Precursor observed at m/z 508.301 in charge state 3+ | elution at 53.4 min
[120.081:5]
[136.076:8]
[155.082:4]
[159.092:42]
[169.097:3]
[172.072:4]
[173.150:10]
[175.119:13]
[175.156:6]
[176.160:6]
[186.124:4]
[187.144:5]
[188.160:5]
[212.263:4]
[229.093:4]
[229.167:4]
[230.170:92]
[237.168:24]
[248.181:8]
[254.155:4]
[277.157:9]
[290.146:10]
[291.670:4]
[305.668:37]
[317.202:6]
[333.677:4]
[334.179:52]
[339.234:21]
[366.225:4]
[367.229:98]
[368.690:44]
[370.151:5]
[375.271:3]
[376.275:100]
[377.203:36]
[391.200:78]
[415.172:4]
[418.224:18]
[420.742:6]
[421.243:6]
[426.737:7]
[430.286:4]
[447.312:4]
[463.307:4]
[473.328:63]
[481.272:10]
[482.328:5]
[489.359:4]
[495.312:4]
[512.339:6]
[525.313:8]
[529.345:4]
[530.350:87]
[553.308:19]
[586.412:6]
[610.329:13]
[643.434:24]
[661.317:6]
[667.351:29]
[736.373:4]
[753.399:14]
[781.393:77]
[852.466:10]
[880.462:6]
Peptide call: [TMT6plex]-HWGGNVLGPK[TMT6plex]
Reliability: 0.99
PTMs: a TMT 6/10/11-plex tag on the N-terminus and a TMT 6/10/11-plex tag on K10; Monoisotopic mass: 1521.8822 Da; Bonds covered: 9 of 9; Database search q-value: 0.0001; Observed mass: 1521.881 Da
Matched peaks: {"y1": 376.275, "y2": 473.328, "y2(2+)": 237.168, "y3": 530.350, "y4": 643.434, "b1": 367.229, "b2": 553.308, "b2(2+)": 277.157, "b3": 610.329, "b3(2+)": 305.668, "b4": 667.351, "b4(2+)": 334.179, "b5": 781.393, "b5(2+)": 391.200, "b6": 880.462, "y3-H2O": 512.339, "a1": 339.234, "a2": 525.313, "a5": 753.399, "a6": 852.466, "int(GP)": 155.082, "int(GN)": 172.072, "int(GGN)": 229.093, "int(WGGN)": 415.172, "imm W": 159.092, "tag ion": 230.170}

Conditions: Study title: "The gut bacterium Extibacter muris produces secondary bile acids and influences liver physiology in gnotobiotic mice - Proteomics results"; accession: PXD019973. The sample was taken from Mus musculus. Digestion was done with trypsin. Tandem mass spectra were obtained on Q Exactive HF.